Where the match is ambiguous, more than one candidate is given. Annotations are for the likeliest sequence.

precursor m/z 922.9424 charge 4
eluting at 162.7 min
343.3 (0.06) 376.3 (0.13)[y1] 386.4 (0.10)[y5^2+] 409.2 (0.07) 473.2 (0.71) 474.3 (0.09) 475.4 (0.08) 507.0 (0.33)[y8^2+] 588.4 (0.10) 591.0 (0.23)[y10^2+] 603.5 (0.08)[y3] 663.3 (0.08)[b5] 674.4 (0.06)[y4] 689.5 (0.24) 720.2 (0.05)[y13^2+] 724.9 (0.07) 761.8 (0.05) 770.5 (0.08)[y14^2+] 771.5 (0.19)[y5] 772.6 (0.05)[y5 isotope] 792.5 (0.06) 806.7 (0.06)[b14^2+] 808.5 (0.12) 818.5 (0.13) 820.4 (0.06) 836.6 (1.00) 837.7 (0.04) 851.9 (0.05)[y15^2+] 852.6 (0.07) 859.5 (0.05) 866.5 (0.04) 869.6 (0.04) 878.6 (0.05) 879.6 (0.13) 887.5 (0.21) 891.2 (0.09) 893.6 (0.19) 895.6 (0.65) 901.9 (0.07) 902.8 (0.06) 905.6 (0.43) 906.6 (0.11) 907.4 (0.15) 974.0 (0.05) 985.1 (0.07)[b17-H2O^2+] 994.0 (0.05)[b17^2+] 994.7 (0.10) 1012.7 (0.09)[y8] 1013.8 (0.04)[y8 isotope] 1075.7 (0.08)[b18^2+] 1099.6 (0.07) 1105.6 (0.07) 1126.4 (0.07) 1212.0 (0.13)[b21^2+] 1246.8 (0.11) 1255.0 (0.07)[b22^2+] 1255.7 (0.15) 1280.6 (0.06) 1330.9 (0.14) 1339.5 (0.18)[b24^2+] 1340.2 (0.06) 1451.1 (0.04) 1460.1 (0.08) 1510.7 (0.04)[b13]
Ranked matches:
1. (+42.01)-M(+15.99)ESWAVSHPLNTVTEDMYTNGSPAPGSPAQVK(+229.16)	95%
PTMs: acetylation on the N-terminus, oxidation on M1 and a TMT 6/10/11-plex tag on K32
Formula: C157[13C]4H247N40[15N]O54S2
Explained intensity: 26%
Backbone bonds with an ion: 13 of 31
Organism: Homo sapiens
Precursor neutral mass: 3687.740 Da

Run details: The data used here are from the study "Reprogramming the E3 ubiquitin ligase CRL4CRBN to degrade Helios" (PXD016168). Sample origin: Homo sapiens. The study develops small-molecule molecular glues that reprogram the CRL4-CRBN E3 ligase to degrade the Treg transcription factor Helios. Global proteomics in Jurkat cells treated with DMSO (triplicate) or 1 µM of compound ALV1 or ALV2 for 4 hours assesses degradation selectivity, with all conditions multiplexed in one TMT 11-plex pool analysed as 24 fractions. Recorded for this sample: run type: fraction series; strain: Jurkat; material: cells; health: T-cell acute lymphoblastic leukemia cell line; time: 4 hours; tmt channels: vehicle (DMSO) x3, ALV1 1 µM, ALV2 1 µM; fraction: 16. The protease used was trypsin. Fragmentation by CID; spectra measured on Orbitrap Fusion Lumos. Low-resolution MS/MS; allow 0.5 m/z on fragment masses.